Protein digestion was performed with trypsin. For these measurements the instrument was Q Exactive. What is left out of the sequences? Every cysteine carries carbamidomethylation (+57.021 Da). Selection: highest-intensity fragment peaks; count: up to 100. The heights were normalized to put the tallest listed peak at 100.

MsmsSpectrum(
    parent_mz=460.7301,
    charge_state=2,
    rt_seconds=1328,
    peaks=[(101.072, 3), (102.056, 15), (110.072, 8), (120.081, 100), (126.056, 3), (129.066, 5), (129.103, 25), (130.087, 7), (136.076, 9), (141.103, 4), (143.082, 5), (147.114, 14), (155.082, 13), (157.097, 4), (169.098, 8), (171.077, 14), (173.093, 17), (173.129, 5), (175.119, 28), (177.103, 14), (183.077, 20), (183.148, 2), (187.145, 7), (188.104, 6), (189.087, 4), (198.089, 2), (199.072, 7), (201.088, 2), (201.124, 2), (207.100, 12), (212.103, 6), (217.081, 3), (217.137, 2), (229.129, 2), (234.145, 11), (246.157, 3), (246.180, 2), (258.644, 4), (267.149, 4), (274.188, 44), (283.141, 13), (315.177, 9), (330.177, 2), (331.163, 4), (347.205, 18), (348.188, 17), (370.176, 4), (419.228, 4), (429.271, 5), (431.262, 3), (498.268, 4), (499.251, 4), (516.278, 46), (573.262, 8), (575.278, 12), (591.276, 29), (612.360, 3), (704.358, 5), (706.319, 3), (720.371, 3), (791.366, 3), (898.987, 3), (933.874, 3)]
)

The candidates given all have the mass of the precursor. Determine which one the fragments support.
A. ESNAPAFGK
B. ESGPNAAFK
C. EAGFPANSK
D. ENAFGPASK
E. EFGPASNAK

Answer: C

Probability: 99%
What each peak is:
101.072 internal AG-CO
102.056 a1
120.081 imm F
129.066 internal AG
129.103 y1-H2O
130.087 y1-NH3
141.103 internal PA-CO
147.114 y1
169.098 internal PA
173.093 a2
183.077 b2-H2O
201.088 b2
234.145 y2
258.644 y5++
283.141 internal PAN
330.177 y3-H2O
331.163 y3-NH3
348.188 y3
370.176 internal PANS
419.228 y4
498.268 y5-H2O
499.251 y5-NH3
516.278 y5
573.262 b6
720.371 y7